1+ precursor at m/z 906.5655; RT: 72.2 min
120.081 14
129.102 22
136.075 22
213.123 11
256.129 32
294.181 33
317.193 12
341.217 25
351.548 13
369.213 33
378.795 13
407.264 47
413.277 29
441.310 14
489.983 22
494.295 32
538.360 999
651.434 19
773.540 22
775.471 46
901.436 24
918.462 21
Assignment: SPAIPPVLL (confidence 98%)
Chemical formula: C44H75N9O11 | Monoisotopic mass: 905.5586 Da | Precursor mass error: -0.4 ppm | Bonds covered: 4 of 8 | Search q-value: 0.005 | Protein match: Zinc finger protein 621 (ZNF621, Q6ZSS3) | Protein positions: 362-370 | Taxon: Homo sapiens | Neutral mass: 905.558 Da | Residues whose order the peaks leave open: S1-A3, P6-L8
Peak annotations:
120.081 14 none
129.102 22 none
136.075 22 none
213.123 11 none
256.129 32 b3
294.181 33 internal PPV
317.193 12 none
341.217 25 a4
351.548 13 none
369.213 33 b4
378.795 13 none
407.264 47 internal IPPV
413.277 29 none
441.310 14 y4
489.983 22 none
494.295 32 none
538.360 999 y5
651.434 19 none
773.540 22 none
775.471 46 b8
901.436 24 none
918.462 21 none

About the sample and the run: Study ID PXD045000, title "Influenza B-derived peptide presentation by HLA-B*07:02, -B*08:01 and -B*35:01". Organism: Homo sapiens. Experimental condition: strain: C1R.B*07:02; material: B-lymphoblastoid cells; genotype: transfected with HLA-B*07:02; treatment: uninfected; extract: HLA class I peptides immunopurified with W6/32 antibody; fraction: pool 8. The samples were not digested with a protease. The peptides were measured on Q Exactive.